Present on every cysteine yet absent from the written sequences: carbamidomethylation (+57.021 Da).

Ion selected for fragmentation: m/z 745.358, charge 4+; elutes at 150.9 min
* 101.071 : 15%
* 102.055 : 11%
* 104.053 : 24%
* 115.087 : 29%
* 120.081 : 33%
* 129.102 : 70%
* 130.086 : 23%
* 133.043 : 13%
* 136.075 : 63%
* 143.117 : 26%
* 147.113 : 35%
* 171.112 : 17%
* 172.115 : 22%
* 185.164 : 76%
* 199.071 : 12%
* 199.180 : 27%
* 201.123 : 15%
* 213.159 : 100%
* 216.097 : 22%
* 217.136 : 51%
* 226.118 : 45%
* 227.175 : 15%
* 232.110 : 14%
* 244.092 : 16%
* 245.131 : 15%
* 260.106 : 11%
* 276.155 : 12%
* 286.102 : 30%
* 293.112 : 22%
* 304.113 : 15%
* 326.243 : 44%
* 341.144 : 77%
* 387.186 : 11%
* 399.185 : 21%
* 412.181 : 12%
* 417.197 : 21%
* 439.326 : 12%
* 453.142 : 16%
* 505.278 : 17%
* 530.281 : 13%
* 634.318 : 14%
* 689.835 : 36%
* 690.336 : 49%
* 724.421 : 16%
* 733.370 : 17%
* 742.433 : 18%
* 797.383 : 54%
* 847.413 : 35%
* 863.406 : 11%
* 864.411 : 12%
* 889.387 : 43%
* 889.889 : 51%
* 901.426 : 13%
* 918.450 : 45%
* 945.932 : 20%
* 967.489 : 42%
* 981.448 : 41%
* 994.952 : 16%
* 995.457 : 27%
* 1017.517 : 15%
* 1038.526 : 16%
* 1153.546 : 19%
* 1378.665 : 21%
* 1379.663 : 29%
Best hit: KMMQTENDLDKAQEDLAVANTNLEEK
Assignment confidence: 0.90
Theoretical neutral mass: 2977.4009 Da | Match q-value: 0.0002 | Observed mass: 2977.403 Da | Stretches of unproven order: K1-M3, Q4-D15, T21-E24
Annotated peaks:
* 101.071 : 15% "imm. Q"
* 102.055 : 11% "imm. E"
* 104.053 : 24% "imm. M"
* 115.087 : 29% "unknown"
* 120.081 : 33% "unknown"
* 129.102 : 70% "y1-H2O"
* 130.086 : 23% "y1-NH3"
* 133.043 : 13% "unknown"
* 136.075 : 63% "unknown"
* 143.117 : 26% "unknown"
* 147.113 : 35% "y1"
* 171.112 : 17% "unknown"
* 172.115 : 22% "unknown"
* 185.164 : 76% "unknown"
* 199.071 : 12% "unknown"
* 199.180 : 27% "unknown"
* 201.123 : 15% "unknown"
* 213.159 : 100% "unknown"
* 216.097 : 22% "unknown"
* 217.136 : 51% "unknown"
* 226.118 : 45% "unknown"
* 227.175 : 15% "unknown"
* 232.110 : 14% "unknown"
* 244.092 : 16% "unknown"
* 245.131 : 15% "unknown"
* 260.106 : 11% "unknown"
* 276.155 : 12% "y2"
* 286.102 : 30% "unknown"
* 293.112 : 22% "unknown"
* 304.113 : 15% "unknown"
* 326.243 : 44% "unknown"
* 341.144 : 77% "unknown"
* 387.186 : 11% "y3-H2O"
* 399.185 : 21% "unknown"
* 412.181 : 12% "unknown"
* 417.197 : 21% "unknown"
* 439.326 : 12% "unknown"
* 453.142 : 16% "unknown"
* 505.278 : 17% "unknown"
* 530.281 : 13% "unknown"
* 634.318 : 14% "unknown"
* 689.835 : 36% "unknown"
* 690.336 : 49% "unknown"
* 724.421 : 16% "unknown"
* 733.370 : 17% "y6"
* 742.433 : 18% "unknown"
* 797.383 : 54% "unknown"
* 847.413 : 35% "y7"
* 863.406 : 11% "y23^3"
* 864.411 : 12% "unknown"
* 889.387 : 43% "b15^2"
* 889.889 : 51% "b15^2 isotope"
* 901.426 : 13% "y8-NH3"
* 918.450 : 45% "y8"
* 945.932 : 20% "b16^2"
* 967.489 : 42% "unknown"
* 981.448 : 41% "b17^2"
* 994.952 : 16% "unknown"
* 995.457 : 27% "unknown"
* 1017.517 : 15% "y9"
* 1038.526 : 16% "unknown"
* 1153.546 : 19% "unknown"
* 1378.665 : 21% "unknown"
* 1379.663 : 29% "unknown"
Further peaks fit a co-eluting peptide: VLIISDTLPQDAGIYECVVK, charge 3, m/z 745.06; its peaks: b2 213.159, b3 326.243, b4 439.326, y4 505.278, y5 634.318, b7 742.433, y6 797.383, y8 967.489, y9 1038.526, y10 1153.546, y12 1378.665

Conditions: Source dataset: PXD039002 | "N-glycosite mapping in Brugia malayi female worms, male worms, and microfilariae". Origin (species): Brugia malayi. The protease here was trypsin. Instrument: Q Exactive.